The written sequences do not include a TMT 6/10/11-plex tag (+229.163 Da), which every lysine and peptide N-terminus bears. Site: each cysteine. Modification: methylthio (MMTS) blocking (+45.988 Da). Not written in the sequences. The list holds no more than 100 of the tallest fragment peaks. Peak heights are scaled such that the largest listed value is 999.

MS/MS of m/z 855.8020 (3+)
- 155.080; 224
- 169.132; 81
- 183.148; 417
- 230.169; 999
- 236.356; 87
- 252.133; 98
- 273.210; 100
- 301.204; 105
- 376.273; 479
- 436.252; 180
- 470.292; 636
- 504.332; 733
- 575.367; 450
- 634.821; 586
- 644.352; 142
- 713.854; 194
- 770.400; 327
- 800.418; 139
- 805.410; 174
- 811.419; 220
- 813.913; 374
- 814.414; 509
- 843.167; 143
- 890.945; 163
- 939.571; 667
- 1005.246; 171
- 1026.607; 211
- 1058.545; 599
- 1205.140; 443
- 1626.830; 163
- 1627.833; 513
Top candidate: AENQRPVEDSALSPGPLAGAK
Estimated confidence: 90%
Mods: only the fixed ones; Formula: C105[13C]8H187N29[15N]2O36; Precursor error: -4.8 ppm; Intensity explained: 72%; Bonds covered: 9 of 20; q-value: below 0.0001; Stretches of unproven order: E2-D9, S10-A11, P14-G15, P16-L17, G19-A20
Interpreted peaks: int PG at 155.080, intact tag at 230.169, int PGP at 252.133, a1 at 273.210, b1 at 301.204, y1 at 376.273, int PGPLA at 436.252, y8²⁺ at 470.292, y3 at 504.332, y4 at 575.367, b9²⁺ at 634.821, b11²⁺ at 713.854, b12²⁺ at 770.400, b5-NH3 at 811.419, b13²⁺ at 813.913, b13²⁺ isotope at 814.414, b15²⁺ at 890.945, y8 at 939.571, y9 at 1026.607, b13 at 1626.830

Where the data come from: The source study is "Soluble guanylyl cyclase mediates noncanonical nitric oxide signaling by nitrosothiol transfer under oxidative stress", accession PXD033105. Organisms in this study: Mus musculus and Rattus norvegicus. Proteolysis: trypsin. What were the spectra measured on? Q Exactive HF.